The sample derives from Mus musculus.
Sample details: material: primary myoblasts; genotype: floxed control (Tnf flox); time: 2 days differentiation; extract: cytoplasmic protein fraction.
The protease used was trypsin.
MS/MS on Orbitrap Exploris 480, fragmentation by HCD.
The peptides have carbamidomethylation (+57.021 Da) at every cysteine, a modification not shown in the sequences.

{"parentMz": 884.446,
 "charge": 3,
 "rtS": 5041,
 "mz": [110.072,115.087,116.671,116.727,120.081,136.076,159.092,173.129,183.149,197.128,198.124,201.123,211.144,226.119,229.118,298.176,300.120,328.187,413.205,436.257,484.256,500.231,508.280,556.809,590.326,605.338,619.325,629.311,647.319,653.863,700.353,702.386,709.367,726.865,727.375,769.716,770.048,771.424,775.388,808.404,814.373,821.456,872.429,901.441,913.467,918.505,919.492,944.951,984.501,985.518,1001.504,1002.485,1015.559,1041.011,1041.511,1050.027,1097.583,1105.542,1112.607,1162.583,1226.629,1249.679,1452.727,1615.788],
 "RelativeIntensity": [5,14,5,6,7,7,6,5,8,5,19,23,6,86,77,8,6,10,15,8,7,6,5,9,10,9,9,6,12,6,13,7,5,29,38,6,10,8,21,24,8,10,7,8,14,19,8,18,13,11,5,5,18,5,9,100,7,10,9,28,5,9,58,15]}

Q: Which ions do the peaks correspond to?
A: 590.326 -> y5; 727.375 -> y6 +H; 913.467 -> y7 +W; 984.501 -> y8 +A; 1097.583 -> y9 +L; 1226.629 -> y10 +E; 1452.727 -> y12 +PE; 726.865 -> y12 2+; 1615.788 -> y13 +Y; 808.404 -> y13 2+; 901.441 -> y14 2+ +W; 944.951 -> y15 2+ +S; 1001.504 -> y16 2+ +L; 1050.027 -> y17 2+ +P; 1162.583 -> y19 2+ +PQ; 775.388 -> y19 3+; 229.118 -> b2 +VE; 328.187 -> b3 +V; 709.367 -> y6-H2O; 1041.011 -> y17-H2O 2+; 1041.511 -> y17-NH3 2+; 1105.542 -> y18-NH3 2+; 201.123 -> a2; 183.149 -> internal-PL-CO; 197.128 -> internal-VP; 198.124 -> internal-PQ-CO; 211.144 -> internal-PL; 226.119 -> internal-PQ; 298.176 -> internal-PLS; 436.257 -> internal-PQPL; 484.256 -> internal-PLSW; 647.319 -> internal-PLSWY; 110.072 -> immonium H; 136.076 -> immonium Y; 159.092 -> immonium W

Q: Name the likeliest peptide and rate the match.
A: VEVPQPLSWYPEELAWHTNLSR - 99%
Looks chimeric with: SLISDLEQLHLPPPPPPPPPQAPSK, charge 3, m/z 884.82; its peaks: 821.456 -> y8; 918.505 -> y9; 1015.559 -> y10; 1112.607 -> y11; 1249.679 -> b11